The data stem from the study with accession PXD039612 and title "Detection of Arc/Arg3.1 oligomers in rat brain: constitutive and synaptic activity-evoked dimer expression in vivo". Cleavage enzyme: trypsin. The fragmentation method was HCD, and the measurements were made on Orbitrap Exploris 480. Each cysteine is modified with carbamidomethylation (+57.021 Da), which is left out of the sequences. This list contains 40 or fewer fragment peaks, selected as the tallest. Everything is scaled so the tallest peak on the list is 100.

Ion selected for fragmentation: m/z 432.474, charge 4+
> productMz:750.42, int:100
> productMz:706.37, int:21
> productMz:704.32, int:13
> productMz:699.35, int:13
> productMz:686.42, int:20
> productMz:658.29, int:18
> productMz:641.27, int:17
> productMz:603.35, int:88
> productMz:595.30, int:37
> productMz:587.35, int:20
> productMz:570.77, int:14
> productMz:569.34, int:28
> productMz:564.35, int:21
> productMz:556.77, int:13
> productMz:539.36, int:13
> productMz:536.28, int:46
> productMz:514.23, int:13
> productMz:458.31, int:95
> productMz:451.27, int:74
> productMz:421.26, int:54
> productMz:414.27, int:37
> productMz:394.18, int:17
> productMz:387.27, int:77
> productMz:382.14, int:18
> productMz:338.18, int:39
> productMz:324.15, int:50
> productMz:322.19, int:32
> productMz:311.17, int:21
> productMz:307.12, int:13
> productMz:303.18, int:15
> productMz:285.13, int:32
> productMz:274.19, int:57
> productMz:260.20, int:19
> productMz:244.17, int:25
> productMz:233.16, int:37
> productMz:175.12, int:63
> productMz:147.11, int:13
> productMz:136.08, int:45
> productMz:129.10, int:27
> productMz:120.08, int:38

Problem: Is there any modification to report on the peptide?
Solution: No, none to report.

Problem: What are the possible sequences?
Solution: WHESTKEELEALVR (almost certain, 99%)

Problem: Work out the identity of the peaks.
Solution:
y1 175.12
y2 274.19
y3 387.27
y4 458.31
y5 587.35
b2 324.15
b5 641.27
b8^2+ 514.23
b9^2+ 570.77
y5-H2O 569.34